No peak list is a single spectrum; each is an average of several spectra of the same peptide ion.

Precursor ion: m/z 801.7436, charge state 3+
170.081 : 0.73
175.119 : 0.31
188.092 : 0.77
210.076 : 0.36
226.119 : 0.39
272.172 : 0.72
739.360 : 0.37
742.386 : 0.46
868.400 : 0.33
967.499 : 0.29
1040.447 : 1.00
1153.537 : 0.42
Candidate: FSVHSALPQVALLGDEGAANHNR
Confidence in the match: high
Also possible: none in contention
Modifications: none | Calculated monoisotopic mass: 2402.2091 Da | Cleavages seen: 7 of 22 | Source protein: N-succinylarginine dihydrolase (astB, P76216) | Position in protein: 159-181
Peaks accounted for:
- y1, 175.119
- y7, 739.360
- y8, 868.400
- y10, 1040.447
- y11, 1153.537
- b7, 742.386
- b9, 967.499
- int. PQ, 226.119

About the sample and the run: Taxonomy: Escherichia coli. Acquired with HCD fragmentation.